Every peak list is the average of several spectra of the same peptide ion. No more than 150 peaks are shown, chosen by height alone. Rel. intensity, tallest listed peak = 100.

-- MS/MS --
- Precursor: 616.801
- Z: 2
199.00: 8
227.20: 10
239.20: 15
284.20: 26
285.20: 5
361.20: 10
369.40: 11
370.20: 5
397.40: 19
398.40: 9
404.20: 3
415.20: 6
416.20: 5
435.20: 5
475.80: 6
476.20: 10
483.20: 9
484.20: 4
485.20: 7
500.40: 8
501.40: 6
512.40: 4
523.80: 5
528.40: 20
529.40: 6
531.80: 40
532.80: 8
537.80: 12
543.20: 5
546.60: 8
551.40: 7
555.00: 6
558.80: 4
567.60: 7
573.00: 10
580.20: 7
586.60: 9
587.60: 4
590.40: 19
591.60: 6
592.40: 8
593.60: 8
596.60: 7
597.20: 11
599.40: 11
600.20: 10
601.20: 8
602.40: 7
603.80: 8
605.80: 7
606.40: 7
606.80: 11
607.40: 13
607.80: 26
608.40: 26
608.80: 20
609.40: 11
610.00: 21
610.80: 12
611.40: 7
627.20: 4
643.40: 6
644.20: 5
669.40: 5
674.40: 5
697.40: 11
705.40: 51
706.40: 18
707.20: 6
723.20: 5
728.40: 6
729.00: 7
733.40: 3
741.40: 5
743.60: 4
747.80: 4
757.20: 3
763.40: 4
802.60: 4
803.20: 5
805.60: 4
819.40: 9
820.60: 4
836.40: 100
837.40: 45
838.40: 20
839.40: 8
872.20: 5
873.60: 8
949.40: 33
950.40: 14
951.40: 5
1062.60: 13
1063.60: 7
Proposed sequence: AVLIMDNDGER
P(correct): 0.99
Could also be: none
Modifications: none | Backbone bonds with an ion: 7 of 10
Fragment ions:
361.20: y3+
476.20: y4+
590.40: y5+
705.40: y6+
836.40: y7+
949.40: y8+
1062.60: y9+
531.80: y9++
284.20: b3+
397.40: b4+
528.40: b5+
643.40: b6+
819.40: y7-NH3+
369.40: a4+
500.40: a5+
607.80: precursor-H2O++
529.40: b5+ isotope
591.60: y5+ isotope
706.40: y6+ isotope
820.60: y7-NH3+ isotope
837.40: y7+ isotope
950.40: y8+ isotope
1063.60: y9+ isotope

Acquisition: Sampled organism(s): Danio rerio. Fragmentation used: CID. Fragment m/z values are accurate only to about 0.5.